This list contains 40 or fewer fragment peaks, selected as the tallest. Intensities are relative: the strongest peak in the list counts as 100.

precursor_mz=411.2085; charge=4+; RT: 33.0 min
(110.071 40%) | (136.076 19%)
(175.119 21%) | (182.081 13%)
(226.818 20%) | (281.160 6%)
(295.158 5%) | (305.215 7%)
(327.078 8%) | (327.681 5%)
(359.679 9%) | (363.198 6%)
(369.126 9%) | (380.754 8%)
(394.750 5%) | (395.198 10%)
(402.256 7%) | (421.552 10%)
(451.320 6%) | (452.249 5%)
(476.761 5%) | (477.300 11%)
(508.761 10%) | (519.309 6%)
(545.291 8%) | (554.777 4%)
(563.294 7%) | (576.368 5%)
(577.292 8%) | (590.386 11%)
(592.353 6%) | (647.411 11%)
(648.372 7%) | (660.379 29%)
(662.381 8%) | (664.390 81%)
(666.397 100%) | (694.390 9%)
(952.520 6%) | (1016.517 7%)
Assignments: 182.081 = y1; 452.249 = b1; 295.158 = b2++; 359.679 = b3++; 395.198 = b4++; 1016.517 = b6; 508.761 = b6++; 577.292 = b7++; 952.520 = b6-CH4SO; 110.071 = Imm-H; 136.076 = Imm-Y; 305.215 = cleaved tag
Rank 1: [TMTpro]-M[Oxidation]HEALNHHVAY (prob. 0.99)
Mods: a TMTpro tag on the N-terminus and oxidation on M1
Molecular formula: C66[13C]7H109N19[15N]2O20S
Theoretical neutral mass: 1640.8054 Da
Matched intensity: 25%
Backbone bonds with an ion: 7 of 10
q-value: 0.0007
From protein: Putative molybdopterin oxidoreductase (Bd1612, Q6MML5)
Order not fixed by the main ion series: L5-N6, H8-A10

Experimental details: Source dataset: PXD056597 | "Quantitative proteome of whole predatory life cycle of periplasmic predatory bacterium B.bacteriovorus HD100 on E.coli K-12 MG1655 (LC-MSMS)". The sample derives from Bdellovibrio bacteriovorus HD100. Experimental condition: strain: HD100 and K-12 MG1655; material: cell pellet; genotype: wild type; medium: Ca/HEPES buffer. Protein digestion was performed with trypsin. These spectra were measured on Orbitrap Fusion Lumos.